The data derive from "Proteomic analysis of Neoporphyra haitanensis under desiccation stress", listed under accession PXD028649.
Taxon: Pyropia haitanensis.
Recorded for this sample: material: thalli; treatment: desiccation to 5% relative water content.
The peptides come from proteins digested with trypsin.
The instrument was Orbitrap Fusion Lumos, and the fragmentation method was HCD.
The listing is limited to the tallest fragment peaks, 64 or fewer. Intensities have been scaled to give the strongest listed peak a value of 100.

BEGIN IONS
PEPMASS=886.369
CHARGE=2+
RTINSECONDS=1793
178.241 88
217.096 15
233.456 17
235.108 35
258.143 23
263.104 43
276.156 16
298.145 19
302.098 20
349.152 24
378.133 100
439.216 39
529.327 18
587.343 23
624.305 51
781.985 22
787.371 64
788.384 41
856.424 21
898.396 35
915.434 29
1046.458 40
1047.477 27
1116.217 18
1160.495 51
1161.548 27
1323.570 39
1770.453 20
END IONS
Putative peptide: FDDAYNMQYGQYEK - high
Mods: none
Matched intensity: 63%
Order taken from the database: F1-D2, G10-Q11, E13-K14
Interpreted peaks: [(378.133, "b3"), (787.371, "y6"), (1160.495, "y9"), (624.305, "y5"), (263.104, "b2"), (1046.458, "y8"), (439.216, "y3"), (1323.570, "y10"), (235.108, "a2"), (898.396, "y7-NH3"), (915.434, "y7"), (349.152, "internal AYN"), (258.143, "y2-H2O"), (302.098, "internal DDA"), (276.156, "y2")]